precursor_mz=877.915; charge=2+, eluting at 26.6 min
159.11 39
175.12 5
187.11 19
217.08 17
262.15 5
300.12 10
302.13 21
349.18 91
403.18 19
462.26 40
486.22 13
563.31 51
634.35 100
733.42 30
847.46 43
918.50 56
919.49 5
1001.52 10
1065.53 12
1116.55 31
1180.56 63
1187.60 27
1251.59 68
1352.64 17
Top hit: SVDTTADM(ox)ANVATISSR [firm]
PTMs: oxidation on M8
Calculated monoisotopic mass: 1753.8152 Da
Cleavages seen: 15 of 16
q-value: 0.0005
Measured neutral mass: 1753.815 Da
Residues whose order the peaks leave open: S1-V2
What each peak is:
a2: 159.11
y1: 175.12
b2: 187.11
int(DT): 217.08
y2: 262.15
b3: 302.13
y3: 349.18
b4: 403.18
y4: 462.26
b5-18: 486.22
y5: 563.31
y6: 634.35
y7: 733.42
y8: 847.46
y9: 918.50
y10-64: 1001.52
y10: 1065.53
y11-64: 1116.55
y11: 1180.56
y12-64: 1187.60
y12: 1251.59
y13: 1352.64

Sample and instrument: Sample details: organism: Homo sapiens; material: dental calculus (ancient). The proteins underwent trypsin digestion. Spectra from Q Exactive HF.